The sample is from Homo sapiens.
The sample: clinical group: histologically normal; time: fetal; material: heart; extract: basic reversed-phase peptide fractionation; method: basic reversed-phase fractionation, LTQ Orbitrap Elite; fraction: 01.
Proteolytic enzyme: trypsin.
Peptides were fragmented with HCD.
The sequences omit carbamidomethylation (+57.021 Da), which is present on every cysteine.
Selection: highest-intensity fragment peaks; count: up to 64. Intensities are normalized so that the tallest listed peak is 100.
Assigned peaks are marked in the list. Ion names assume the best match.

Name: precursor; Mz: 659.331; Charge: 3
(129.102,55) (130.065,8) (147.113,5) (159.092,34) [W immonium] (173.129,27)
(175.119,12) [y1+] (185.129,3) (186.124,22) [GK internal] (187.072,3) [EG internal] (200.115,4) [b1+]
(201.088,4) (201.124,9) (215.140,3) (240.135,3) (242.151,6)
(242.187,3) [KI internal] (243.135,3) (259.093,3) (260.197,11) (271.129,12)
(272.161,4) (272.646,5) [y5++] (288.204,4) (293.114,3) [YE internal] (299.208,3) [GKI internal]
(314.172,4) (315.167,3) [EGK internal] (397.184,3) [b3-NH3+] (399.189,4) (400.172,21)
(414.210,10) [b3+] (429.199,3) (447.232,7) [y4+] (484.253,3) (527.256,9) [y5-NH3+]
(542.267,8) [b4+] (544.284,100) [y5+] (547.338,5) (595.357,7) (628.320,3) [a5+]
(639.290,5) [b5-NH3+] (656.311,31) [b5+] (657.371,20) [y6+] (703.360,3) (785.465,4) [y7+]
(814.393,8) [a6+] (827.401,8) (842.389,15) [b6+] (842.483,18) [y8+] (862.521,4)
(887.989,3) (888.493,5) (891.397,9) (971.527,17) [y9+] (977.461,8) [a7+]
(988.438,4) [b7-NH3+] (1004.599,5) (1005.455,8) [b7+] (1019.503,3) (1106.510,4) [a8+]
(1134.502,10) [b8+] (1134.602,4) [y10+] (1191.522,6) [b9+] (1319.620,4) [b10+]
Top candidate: (carb)-RVDQNWYEGKIPGTNR [99%]
Mods: carbamylation on the N-terminus; Theoretical neutral mass: 1974.9660 Da; Intensity explained: 62%; Bond coverage: 12 of 15; Protein match: Sorbin and SH3 domain-containing protein 2 (SORBS2, O94875); Protein positions: 970-985; Neutral mass: 1974.971 Da; Order taken from the database: V2-D3, G13-N15